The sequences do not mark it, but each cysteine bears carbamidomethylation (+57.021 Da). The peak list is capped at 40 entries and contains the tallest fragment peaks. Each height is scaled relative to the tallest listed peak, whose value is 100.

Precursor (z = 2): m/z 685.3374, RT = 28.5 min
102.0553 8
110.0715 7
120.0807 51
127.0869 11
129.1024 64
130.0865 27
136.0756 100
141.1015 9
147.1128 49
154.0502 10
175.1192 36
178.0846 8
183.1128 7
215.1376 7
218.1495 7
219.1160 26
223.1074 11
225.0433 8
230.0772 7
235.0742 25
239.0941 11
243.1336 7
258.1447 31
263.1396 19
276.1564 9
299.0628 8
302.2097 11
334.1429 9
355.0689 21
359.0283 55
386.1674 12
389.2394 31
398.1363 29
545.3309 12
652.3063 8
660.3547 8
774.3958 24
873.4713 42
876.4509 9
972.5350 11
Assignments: 102.0553: E immonium; 129.1024: y1-H2O; 130.0865: y1-NH3; 136.0756: Y immonium; 147.1128: y1; 215.1376: internal-IE-CO; 223.1074: a2; 230.0772: internal-ND; 235.0742: internal-SM(+15.99); 243.1336: internal-IE; 258.1447: y2-H2O; 276.1564: y2; 334.1429: internal-SM(+15.99)V; 386.1674: internal-VNDG; 389.2394: y3; 398.1363: b3; 545.3309: y5; 660.3547: y6; 774.3958: y7; 873.4713: y8; 972.5350: y9
Proposed peptide: YSM(+15.99)VVNDGVIEK, very strong
Chemical formula: C59H96N14O21S | Theoretical neutral mass: 1368.6595 Da | Precursor error: +0.5 ppm | Share of listed intensity explained: 62% | Bonds covered: 8 of 11 | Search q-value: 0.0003 | From protein: Peroxiredoxin (PHATRDRAFT_22388, B7G6X0) | Protein positions: 188-199 | Organism: Phaeodactylum tricornutum | Measured neutral mass: 1368.660 Da | Order not shown by the fragments: Y1-M3, G8-V9

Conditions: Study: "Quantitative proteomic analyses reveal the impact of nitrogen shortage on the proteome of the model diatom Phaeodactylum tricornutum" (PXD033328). The sample is from Phaeodactylum tricornutum. The study provides a reference proteome of the model diatom Phaeodactylum tricornutum under nitrogen shortage. Cells were grown for 7 days in triplicate flasks in nitrogen-rich (10N10P) or nitrate-free (00N10P) artificial seawater medium, and proteomes were compared by label-free quantitative proteomics. The sample: strain: Pt1 CCMP2561; material: cells; time: 7 days. Digestion protease: trypsin. Tandem mass spectra were obtained on Q Exactive HF by means of HCD fragmentation.